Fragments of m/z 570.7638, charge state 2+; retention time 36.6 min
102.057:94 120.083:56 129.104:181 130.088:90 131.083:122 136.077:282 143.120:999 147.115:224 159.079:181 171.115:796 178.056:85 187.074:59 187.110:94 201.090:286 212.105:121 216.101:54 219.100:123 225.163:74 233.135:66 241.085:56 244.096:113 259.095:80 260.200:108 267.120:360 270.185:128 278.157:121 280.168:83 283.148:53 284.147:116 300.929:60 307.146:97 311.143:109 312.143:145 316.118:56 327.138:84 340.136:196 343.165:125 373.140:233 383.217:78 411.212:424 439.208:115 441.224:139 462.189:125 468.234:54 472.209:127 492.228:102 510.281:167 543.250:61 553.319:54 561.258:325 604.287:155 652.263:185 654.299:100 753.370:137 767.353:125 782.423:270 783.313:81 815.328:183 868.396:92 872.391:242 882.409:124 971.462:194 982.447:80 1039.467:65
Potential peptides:
* TGNTYYYMK, 99%
Modifications: none; Calculated monoisotopic mass: 1139.4957 Da; Error: +15.2 ppm; Share of listed intensity explained: 18%; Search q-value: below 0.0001; Measured neutral mass: 1139.513 Da
Identified fragments: 129.104 = y1-H2O+, 130.088 = y1-NH3+, 131.083 = a2+, 136.077 = imm. Y, 147.115 = y1+, 159.079 = b2+, 278.157 = y2+, 441.224 = y3+, 604.287 = y4+, 767.353 = y5+, 868.396 = y6+, 982.447 = y7+, 1039.467 = y8+

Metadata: Sample conditions: material: bacterial cells; medium: meat simulation medium; time: exponential growth phase. Proteins were digested with trypsin. Fragmentation was carried out by HCD, with Q Exactive HF-X as the instrument.